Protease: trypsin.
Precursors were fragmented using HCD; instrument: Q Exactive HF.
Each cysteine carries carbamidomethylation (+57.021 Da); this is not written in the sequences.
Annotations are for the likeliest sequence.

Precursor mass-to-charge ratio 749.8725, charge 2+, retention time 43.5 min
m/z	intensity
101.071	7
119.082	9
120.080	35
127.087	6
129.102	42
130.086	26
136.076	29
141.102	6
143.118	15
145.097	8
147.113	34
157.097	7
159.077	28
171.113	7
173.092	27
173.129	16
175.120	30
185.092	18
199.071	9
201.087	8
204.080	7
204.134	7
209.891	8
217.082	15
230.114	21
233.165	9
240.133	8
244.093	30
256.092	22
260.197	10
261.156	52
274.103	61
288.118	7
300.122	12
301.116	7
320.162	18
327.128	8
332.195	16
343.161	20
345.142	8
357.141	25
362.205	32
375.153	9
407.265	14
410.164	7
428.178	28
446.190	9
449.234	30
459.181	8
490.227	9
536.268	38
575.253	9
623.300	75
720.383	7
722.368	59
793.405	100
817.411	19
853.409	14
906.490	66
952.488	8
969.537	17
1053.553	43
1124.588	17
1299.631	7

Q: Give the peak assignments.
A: 793.405 is y9; 623.300 is y7; 906.490 is y10; 274.103 is b3; 722.368 is y8; 261.156 is y3; 1053.553 is y11; 129.102 is y1-18; 536.268 is y6; 120.080 is imm F; 147.113 is y1; 362.205 is y4; 449.234 is y5; 428.178 is b5-18; 159.077 is b2; 173.092 is TA internal; 130.086 is y1-17; 357.141 is b4-18; 256.092 is b3-18; 320.162 is TAF internal; 1124.588 is y12; 332.195 is AFL internal; 217.082 is DT internal; 143.118 is AV-28 internal; 199.071 is DT-18 internal; 375.153 is b4; 446.190 is b5; 575.253 is b6-18; 345.142 is GDTA internal; 145.097 is TA-28 internal; 204.134 is y2; 288.118 is DTA internal; 171.113 is AV internal

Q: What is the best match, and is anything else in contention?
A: TGDTAFLAVSSSTGGK
Match probability: 99%